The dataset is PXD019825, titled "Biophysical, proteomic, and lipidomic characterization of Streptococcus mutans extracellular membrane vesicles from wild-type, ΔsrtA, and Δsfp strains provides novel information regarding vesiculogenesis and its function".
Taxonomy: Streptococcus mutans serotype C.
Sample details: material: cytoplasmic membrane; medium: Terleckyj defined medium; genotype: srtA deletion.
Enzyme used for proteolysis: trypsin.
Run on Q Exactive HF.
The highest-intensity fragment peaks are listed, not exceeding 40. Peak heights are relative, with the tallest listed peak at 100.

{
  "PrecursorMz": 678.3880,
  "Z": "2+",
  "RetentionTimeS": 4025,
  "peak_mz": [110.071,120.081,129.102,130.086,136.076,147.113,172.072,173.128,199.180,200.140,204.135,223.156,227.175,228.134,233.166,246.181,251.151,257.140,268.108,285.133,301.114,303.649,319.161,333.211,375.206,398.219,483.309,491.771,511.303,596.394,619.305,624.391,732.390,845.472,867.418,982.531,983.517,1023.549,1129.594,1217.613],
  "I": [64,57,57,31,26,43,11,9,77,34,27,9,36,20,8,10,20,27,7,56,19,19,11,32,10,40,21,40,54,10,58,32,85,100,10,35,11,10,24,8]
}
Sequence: LIFHLLGNDSVK
P(correct): 99%
Modifications: none; Chemical formula: C63H102N16O17; Source protein: Threonine synthase (IGS65_007990, A0AAX1K1Z2); Location: 332-343; Protein's organism: Streptococcus mutans; Measured neutral mass: 1354.761 Da; Stretches of unproven order: G7-D9
Fragment matches: 110.07 is Imm-H; 120.08 is Imm-F; 129.10 is y1-H2O; 130.09 is y1-NH3; 147.11 is y1; 172.07 is int(GN); 199.18 is a2; 223.16 is int(HL-CO); 227.18 is b2; 246.18 is y2; 251.15 is int(HL); 257.14 is int(FH-CO); 285.13 is int(FH); 333.21 is y3; 398.22 is int(IFH); 483.31 is a4; 491.77 is y9²⁺; 511.30 is b4; 596.39 is a5; 619.31 is y6; 624.39 is b5; 732.39 is y7; 845.47 is y8; 982.53 is y9; 1129.59 is y10